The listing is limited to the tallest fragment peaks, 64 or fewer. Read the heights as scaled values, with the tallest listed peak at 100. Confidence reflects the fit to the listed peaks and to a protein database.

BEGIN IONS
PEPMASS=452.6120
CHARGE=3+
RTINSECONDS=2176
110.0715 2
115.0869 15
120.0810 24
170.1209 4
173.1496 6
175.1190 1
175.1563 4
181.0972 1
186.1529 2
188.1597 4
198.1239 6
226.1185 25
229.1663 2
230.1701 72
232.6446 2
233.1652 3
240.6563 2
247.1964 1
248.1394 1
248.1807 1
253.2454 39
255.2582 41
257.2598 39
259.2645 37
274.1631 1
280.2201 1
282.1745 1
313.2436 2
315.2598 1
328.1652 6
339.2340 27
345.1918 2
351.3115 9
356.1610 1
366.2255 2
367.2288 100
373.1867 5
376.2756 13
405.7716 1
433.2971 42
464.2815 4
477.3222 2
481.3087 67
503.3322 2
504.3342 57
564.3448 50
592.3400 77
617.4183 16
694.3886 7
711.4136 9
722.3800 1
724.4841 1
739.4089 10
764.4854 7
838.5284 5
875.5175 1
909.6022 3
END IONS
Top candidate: [TMT6plex]-HPQFLAGK[TMT6plex]
Estimated probability: 99%
PTMs: a TMT 6/10/11-plex tag on the N-terminus and a TMT 6/10/11-plex tag on K8; Bond coverage: 7 of 7; Organism: Pisum sativum; Observed mass: 1354.814 Da
Peak assignments: [(367.2288, "b1"), (592.3400, "b3"), (230.1701, "whole tag"), (504.3342, "y3"), (564.3448, "a3"), (433.2971, "y2"), (339.2340, "a1"), (226.1185, "PQ internal"), (120.0810, "Imm-F"), (617.4183, "y4"), (376.2756, "y1"), (739.4089, "b4"), (711.4136, "a4"), (764.4854, "y5"), (198.1239, "PQ-CO internal"), (373.1867, "PQF internal"), (464.2815, "b2"), (110.0715, "Imm-H"), (232.6446, "b2++"), (875.5175, "y6-NH3"), (722.3800, "b4-NH3")]

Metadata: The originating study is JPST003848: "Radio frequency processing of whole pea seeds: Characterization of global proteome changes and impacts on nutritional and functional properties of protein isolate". Source organism: Lathyrus oleraceus subsp. oleraceus. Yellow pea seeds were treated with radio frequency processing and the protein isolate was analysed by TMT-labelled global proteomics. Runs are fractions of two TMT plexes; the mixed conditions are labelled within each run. Conditions of this sample: material: seed protein isolate. Proteolysis: trypsin. Note that the instrument was Q Exactive.